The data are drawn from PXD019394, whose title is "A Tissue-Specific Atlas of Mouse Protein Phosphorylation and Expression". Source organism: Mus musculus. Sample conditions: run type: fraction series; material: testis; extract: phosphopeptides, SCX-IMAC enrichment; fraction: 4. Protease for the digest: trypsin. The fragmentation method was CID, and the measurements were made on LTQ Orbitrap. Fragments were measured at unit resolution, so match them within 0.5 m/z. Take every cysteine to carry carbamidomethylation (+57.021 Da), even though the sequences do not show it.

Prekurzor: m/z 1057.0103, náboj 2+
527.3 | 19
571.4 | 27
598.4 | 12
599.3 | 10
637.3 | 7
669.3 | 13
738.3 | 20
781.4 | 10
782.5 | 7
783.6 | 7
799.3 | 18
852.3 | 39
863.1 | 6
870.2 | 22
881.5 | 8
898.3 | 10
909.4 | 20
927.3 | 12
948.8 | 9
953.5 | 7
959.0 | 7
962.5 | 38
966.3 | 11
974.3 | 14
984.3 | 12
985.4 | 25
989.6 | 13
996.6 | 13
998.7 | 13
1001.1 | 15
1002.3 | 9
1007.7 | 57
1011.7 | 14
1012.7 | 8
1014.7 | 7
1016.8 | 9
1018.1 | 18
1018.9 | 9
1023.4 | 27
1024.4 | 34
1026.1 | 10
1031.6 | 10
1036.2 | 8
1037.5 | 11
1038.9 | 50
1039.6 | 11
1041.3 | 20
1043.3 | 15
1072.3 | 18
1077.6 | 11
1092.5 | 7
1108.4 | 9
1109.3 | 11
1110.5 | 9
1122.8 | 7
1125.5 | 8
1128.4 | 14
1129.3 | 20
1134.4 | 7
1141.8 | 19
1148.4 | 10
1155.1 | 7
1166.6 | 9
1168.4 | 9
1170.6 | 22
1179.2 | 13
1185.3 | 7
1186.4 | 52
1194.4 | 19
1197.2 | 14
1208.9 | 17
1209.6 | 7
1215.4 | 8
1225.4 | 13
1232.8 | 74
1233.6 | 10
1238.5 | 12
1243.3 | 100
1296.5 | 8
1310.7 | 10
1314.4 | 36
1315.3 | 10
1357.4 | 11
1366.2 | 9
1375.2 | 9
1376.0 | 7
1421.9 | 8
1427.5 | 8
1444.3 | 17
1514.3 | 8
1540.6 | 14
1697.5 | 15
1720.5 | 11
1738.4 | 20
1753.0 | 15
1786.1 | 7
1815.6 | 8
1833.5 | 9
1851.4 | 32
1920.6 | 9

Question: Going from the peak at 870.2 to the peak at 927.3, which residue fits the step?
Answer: The difference is 57.1, which corresponds to glycine (G), residue mass 57.0.

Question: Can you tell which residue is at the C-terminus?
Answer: R = arginine.

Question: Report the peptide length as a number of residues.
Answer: Residue count: 21.

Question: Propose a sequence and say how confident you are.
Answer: SGSIVELLAGGGSSCS[Phospho]PVLSR
Reliability: probable, 90%

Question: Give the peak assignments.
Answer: {"571.4": "y5", "738.3": "y6", "781.4": "b8-H2O", "782.5": "b8-H2O iso1", "799.3": "b8", "852.3": "b9-H2O", "870.2": "b9", "898.3": "y7", "909.4": "b10-H2O", "927.3": "b10", "966.3": "b11-H2O", "974.3": "y9-H3PO4", "984.3": "b11", "985.4": "y8", "1007.7": "precursor-H3PO4++", "1023.4": "b12-H2O", "1041.3": "b12", "1072.3": "y9", "1110.5": "b13-H2O", "1128.4": "b13", "1129.3": "y10", "1168.4": "y11-H2O", "1186.4": "y11", "1215.4": "b14", "1225.4": "y12-H2O", "1243.3": "y12", "1296.5": "y13-H2O", "1314.4": "y13", "1315.3": "y13 iso1", "1357.4": "b15-H2O", "1427.5": "y14", "1540.6": "y15", "1738.4": "b18", "1920.6": "b20-H2O"}

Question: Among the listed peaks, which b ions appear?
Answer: b8, b9, b10, b11, b12, b13, b14 and b18.

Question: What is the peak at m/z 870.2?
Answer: Ion: b9. m/z: 870.2. Corresponds to the first 9 residues (SGSIVELLA), charge 1+.

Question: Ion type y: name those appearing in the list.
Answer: y5, y6, y7, y8, y9, y10, y11, y12, y13, y14 and y15.